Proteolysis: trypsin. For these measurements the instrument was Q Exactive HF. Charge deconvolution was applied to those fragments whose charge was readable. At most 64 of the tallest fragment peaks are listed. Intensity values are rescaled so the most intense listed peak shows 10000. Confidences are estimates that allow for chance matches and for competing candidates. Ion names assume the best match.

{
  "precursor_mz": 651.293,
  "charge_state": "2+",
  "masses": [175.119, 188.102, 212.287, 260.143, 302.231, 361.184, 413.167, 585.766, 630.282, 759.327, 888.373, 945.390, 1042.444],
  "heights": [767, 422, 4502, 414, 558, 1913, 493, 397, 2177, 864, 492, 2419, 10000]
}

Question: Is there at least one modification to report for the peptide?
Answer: No reportable modification.

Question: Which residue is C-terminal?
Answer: Arginine, i.e. R.

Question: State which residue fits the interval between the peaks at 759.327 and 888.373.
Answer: It works out to 129.046, which fits glutamate (E) (residue mass 129.043).

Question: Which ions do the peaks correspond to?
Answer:
| m/z | ion |
|---|---|
| 175.119 | y1+ |
| 361.184 | y3+ |
| 630.282 | y6+ |
| 759.327 | y7+ |
| 888.373 | y8+ |
| 945.390 | y9+ |
| 1042.444 | y10+ |
| 260.143 | b2+ |
| 413.167 | internal-PGEE |

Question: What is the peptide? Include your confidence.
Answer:
* MKPGEEGPDGER [0.99]

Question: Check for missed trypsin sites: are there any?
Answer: No.

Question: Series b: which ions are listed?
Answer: b2.

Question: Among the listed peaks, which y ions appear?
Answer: y1, y3, y6, y7, y8, y9 and y10.

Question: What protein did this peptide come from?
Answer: Retinoic acid-induced protein 1 (RAI1, Q7Z5J4), residues 949 to 960.